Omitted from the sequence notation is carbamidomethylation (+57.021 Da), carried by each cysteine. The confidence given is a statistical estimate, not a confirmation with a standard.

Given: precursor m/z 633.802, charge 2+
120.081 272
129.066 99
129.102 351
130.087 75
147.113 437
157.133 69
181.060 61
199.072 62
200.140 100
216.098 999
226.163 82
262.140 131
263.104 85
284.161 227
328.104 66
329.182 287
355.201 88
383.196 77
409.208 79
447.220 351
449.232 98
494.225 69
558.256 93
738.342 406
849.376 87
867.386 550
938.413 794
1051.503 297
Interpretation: TNLAEYQGNEK
Confidence: 99%
Mods: none; Calculated mass: 1265.5888 Da; Share of listed intensity explained: 76%; Backbone bonds with an ion: 6 of 10; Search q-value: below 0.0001; Protein match: PX domain-containing protein (A0A3Q7HZM0); Residues: 51-61; Species: Solanum lycopersicum; Precursor neutral mass: 1265.589 Da
Peak identities: 216.098 b2, 938.413 y8, 867.386 y7, 147.113 y1, 738.342 y6, 447.220 y4, 129.102 y1-H2O, 1051.503 y9, 329.182 b3, 558.256 y5-NH3, 849.376 y7-H2O, 383.196 b4-NH3, 130.087 y1-NH3, 199.072 b2-NH3

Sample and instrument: This one is from Solanum lycopersicum. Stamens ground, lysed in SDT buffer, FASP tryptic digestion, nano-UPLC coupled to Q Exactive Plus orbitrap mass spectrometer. Conditions of this sample: strain: Micro-Tom; material: stamens from 10 mm floral buds. Proteins were digested with trypsin.